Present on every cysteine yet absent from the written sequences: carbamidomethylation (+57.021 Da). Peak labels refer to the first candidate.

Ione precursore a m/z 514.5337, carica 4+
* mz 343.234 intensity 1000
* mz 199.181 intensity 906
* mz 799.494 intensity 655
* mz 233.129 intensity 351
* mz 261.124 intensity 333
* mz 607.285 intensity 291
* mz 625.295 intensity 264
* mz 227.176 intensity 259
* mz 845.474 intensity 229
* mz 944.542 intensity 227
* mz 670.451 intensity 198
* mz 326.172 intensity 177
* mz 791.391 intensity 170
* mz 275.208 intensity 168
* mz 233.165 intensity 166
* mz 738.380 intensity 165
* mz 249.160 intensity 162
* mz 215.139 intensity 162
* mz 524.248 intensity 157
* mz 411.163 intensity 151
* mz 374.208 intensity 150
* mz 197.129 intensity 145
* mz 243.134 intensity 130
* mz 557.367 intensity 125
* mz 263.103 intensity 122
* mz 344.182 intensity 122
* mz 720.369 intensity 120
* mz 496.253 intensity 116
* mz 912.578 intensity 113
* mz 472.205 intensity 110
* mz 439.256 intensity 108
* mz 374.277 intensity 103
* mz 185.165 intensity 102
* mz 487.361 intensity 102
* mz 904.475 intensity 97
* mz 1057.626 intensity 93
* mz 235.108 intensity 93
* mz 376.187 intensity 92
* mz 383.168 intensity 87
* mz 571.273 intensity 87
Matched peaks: 607.285 [b6-H2O]; 625.295 [b6]; 845.474 [y7]; 944.542 [y8]; 275.208 [y2]; 738.380 [b7]; 524.248 [b5]; 411.163 [b4]; 374.208 [internal LPY]; 720.369 [b13++]; 496.253 [a5]; 472.205 [internal NDEL]; 374.277 [y3]; 487.361 [y4]; 1057.626 [y9]; 383.168 [a4]
Likeliest peptide: GTDHITLPYIVNDELVKK (confident)
Modifications: none | Calculated mass: 2054.1048 Da | Precursor mass error: +0.4 ppm | Matched intensity: 30% | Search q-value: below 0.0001 | From protein: Urocanate hydratase (hutU, D5RDU2) | Position in protein: 652-669 | Species: Fusobacterium nucleatum

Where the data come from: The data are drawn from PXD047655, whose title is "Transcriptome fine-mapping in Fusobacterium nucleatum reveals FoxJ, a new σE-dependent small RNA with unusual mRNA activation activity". Taxon: Fusobacterium nucleatum subsp. nucleatum ATCC 23726. Sample conditions: strain: ATCC 23726; material: cells; genome: NZ_CP028109.1. Digest: trypsin. The measurements used Orbitrap Fusion as the mass spectrometer and HCD for fragmentation.